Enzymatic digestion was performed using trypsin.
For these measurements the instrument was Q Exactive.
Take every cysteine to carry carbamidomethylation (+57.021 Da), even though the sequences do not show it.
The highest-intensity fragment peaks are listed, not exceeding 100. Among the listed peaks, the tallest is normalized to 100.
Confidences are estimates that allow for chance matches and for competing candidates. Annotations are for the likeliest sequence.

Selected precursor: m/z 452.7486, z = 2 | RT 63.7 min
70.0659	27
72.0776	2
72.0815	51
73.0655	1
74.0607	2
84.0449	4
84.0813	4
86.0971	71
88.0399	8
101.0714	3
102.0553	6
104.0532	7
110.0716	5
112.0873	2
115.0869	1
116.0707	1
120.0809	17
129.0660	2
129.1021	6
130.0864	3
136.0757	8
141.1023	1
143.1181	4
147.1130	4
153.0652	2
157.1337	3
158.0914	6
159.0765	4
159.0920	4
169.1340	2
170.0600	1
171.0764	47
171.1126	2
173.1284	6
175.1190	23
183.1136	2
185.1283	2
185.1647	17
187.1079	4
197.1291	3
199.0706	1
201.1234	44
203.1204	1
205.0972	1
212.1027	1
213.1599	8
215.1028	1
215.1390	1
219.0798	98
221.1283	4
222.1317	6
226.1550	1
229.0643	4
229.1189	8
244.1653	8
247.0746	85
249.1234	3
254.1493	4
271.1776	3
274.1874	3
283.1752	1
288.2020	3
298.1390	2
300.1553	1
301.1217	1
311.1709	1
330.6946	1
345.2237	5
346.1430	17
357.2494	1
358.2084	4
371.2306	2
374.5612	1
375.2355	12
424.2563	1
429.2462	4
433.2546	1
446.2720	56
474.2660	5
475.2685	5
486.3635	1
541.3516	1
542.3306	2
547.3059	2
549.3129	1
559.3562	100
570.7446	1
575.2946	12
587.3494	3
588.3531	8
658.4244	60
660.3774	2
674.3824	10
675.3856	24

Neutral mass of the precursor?
903.483 Da. Working: subtract the proton mass 1.00728 from the m/z, then multiply by 2.

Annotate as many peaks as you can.
  175.1190 y1 +R
  288.2020 y2 +L
  375.2355 y3 +S
  446.2720 y4 +A
  559.3562 y5 +L
  658.4244 y6 +V
  247.0746 b2 +DM
  346.1430 b3 +V
  158.0914 y1-NH3
  271.1776 y2-NH3
  358.2084 y3-NH3
  429.2462 y4-NH3
  542.3306 y5-NH3
  229.0643 b2-H2O
  88.0399 a1
  219.0798 a2
  157.1337 internal LA-CO
  159.0765 internal AS
  173.1284 internal SL-CO
  183.1136 internal SL-H2O
  185.1283 internal LA
  185.1647 internal VL-CO
  201.1234 internal SL
  213.1599 internal VL
  371.2306 internal VLAS
  72.0815 imm. V
  86.0971 imm. L/I
  104.0532 imm. M
  112.0873 imm. R-NH3

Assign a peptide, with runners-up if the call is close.
DMVLASLR
Conf.: 99%

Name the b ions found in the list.
b2 and b3.

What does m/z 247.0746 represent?
m/z 247.0746: b2, the first 2 residues (DM), charge 1+.

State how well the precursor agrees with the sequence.
The computed m/z is 452.7497; the error is therefore -2.4 ppm.